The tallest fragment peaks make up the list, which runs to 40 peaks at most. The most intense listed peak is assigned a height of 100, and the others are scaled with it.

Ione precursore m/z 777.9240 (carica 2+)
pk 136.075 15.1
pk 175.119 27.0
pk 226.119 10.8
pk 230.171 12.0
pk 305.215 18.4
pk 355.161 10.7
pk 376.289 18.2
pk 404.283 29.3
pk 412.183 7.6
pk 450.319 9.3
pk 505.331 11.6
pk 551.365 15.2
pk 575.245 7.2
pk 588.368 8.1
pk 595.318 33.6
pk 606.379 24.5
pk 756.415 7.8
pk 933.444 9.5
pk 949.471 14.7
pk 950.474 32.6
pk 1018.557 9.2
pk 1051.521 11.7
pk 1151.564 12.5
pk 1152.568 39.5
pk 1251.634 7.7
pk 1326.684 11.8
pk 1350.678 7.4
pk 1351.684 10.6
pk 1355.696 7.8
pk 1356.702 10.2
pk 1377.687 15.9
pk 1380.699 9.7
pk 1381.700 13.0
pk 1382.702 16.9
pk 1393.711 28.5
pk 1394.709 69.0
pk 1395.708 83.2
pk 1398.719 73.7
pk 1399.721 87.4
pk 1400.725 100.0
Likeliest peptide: (+304.21)-VTTPQEGYISR
Posterior probability: 0.99
PTMs: a TMTpro tag on the N-terminus | Formula: C62[13C]7H112N16[15N]2O22 | Calculated mass: 1553.8374 Da | Mass error: -2.5 ppm | Matched intensity: 25% | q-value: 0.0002 | Protein match: Protein MON2 homolog (MON2, Q7Z3U7) | Location: 1595-1605 | Species: Homo sapiens | Measured neutral mass: 1553.833 Da | Residues the ladder does not order: P4-E6, G7-S10
Identified fragments: 136.075 -> Imm-Y | 175.119 -> y1+ | 305.215 -> cleaved tag | 355.161 -> PQE internal | 376.289 -> a1+ | 404.283 -> b1+ | 412.183 -> PQEG internal | 505.331 -> b2+ | 575.245 -> PQEGY internal | 588.368 -> b3-H2O+ | 595.318 -> y5+ | 606.379 -> b3+ | 949.471 -> y8+ | 1151.564 -> y10+

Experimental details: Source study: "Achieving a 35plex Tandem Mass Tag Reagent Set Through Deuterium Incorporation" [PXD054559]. The sample was prepared from Homo sapiens. Conditions of this sample: material: cells. For digestion, trypsin was used. The fragmentation method was HCD.